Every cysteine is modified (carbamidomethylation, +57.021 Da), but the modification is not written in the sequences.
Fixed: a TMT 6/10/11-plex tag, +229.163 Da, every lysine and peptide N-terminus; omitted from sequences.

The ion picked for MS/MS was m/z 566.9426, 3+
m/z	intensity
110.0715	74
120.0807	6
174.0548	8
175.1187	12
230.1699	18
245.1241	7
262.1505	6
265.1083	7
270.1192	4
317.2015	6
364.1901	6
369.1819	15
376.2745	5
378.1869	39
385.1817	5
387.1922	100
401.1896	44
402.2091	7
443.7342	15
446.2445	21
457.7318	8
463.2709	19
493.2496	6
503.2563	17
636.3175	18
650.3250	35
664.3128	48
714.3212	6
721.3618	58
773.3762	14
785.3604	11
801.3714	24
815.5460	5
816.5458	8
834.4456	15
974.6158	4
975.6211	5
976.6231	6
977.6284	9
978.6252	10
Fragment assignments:
| m/z | ion |
|---|---|
| 175.1187 | y1 |
| 262.1505 | y2 |
| 714.3212 | y6 |
| 785.3604 | y7 |
| 446.2445 | b2 |
| 664.3128 | b3 |
| 801.3714 | b4 |
| 401.1896 | b4++ |
| 457.7318 | b5++ |
| 493.2496 | b6++ |
| 245.1241 | y2-NH3 |
| 402.2091 | y4-CH4SO |
| 503.2563 | y5-CH4SO |
| 650.3250 | y6-CH4SO |
| 721.3618 | y7-CH4SO |
| 834.4456 | y8-CH4SO |
| 636.3175 | a3 |
| 773.3762 | a4 |
| 110.0715 | imm. H |
| 120.0807 | imm. F |
| 230.1699 | cleaved tag |
Interpretation: TDW[+31.9898]HLAFTGM[+15.9949]SR [fairly high]
Mods: dioxidation on W3 and oxidation on M10 | Calculated monoisotopic mass: 1697.8034 Da | Mass error: +1.5 ppm | Explained intensity: 62% | Observed mass: 1697.806 Da | Residues whose order the peaks leave open: T1-D2, F7-M10

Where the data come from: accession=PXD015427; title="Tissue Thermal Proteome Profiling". Sample source (organism): Rattus norvegicus. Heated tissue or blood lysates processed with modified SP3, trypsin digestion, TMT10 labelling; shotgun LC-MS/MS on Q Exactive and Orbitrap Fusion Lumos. The proteins were cleaved with trypsin. Precursors were fragmented using HCD.